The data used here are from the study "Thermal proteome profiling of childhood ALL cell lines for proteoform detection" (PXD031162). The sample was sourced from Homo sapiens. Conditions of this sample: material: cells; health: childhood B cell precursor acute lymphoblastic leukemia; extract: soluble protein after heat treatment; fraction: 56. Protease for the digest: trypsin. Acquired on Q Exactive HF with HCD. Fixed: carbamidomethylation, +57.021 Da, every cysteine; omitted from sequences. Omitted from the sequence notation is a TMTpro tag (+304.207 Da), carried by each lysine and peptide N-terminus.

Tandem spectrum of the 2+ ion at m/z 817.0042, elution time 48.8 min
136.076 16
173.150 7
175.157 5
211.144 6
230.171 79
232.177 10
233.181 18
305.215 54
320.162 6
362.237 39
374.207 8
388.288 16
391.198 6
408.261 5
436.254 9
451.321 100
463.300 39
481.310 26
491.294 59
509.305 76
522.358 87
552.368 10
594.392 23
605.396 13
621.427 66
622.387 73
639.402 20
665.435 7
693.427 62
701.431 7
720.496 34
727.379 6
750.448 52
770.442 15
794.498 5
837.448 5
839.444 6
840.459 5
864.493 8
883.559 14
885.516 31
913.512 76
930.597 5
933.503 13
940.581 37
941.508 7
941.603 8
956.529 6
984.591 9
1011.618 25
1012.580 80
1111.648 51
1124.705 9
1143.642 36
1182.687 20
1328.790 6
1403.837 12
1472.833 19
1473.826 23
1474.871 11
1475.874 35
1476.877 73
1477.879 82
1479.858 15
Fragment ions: 451.321 is y(1), 522.358 is y(2), 621.427 is y(3), 720.496 is y(4), 883.559 is y(5), 940.581 is y(6), 1011.618 is y(7), 1124.705 is y(8), 362.237 is b(1), 509.305 is b(2), 622.387 is b(3), 693.427 is b(4), 750.448 is b(5), 913.512 is b(6), 1012.580 is b(7), 1111.648 is b(8), 1182.687 is b(9), 491.294 is b(2)-H2O, 481.310 is a(2), 594.392 is a(3), 665.435 is a(4), 885.516 is a(6), 984.591 is a(7), 320.162 is int. GYV, 391.198 is int. AGYV, 136.076 is immonium Y, 305.215 is whole tag
Hits:
1. GFLAGYVVAK: 0.99
Modifications: only the fixed ones
Elemental formula: C66[13C]14H127N13[15N]4O18
Monoisotopic mass: 1631.9896 Da
Error: +2.6 ppm
Intensity explained: 63%
Cleavages seen: 9 of 9
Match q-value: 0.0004
Neutral mass: 1631.994 Da
Order taken from the database: none
Probable co-eluting peptide: WPLYMSTK, 2+, precursor 817.47. Ions: 552.368 is y(2), 639.402 is y(3), 701.431 is b(3), 770.442 is y(4), 864.493 is b(4), 933.503 is y(5), 1143.642 is y(7)